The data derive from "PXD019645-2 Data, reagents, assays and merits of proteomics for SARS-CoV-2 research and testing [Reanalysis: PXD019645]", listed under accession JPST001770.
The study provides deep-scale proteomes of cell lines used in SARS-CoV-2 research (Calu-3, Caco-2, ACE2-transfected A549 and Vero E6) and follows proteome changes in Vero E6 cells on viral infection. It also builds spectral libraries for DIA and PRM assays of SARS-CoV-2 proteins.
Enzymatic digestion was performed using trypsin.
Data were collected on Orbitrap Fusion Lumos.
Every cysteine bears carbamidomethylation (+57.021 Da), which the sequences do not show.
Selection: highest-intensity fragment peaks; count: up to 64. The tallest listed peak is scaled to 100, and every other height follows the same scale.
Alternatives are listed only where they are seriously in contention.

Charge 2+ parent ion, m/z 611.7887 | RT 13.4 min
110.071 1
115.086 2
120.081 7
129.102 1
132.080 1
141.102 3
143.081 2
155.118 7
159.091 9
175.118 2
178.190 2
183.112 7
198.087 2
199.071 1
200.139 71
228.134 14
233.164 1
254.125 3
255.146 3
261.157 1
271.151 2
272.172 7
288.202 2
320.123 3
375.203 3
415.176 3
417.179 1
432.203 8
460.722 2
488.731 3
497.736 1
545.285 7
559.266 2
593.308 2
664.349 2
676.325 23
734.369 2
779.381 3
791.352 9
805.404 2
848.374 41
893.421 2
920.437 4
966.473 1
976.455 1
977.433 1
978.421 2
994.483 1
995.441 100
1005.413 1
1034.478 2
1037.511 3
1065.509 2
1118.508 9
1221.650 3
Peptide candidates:
#1 NIFGDMLCPR - 99%
Mods: only the fixed ones
Mass error: -0.5 ppm
Backbone bonds with an ion: 8 of 9
Annotated peaks:
120.081  immonium F
175.118  y1
200.139  a2
228.134  b2
233.164  internal-IF-28
255.146  y2-17
261.157  internal-IF
272.172  y2
320.123  internal-FGD
375.203  b3
415.176  y3-17
417.179  internal-GDML
432.203  y3
545.285  y4
676.325  y5
791.352  y6
848.374  y7
977.433  y8-18
978.421  y8-17
995.441  y8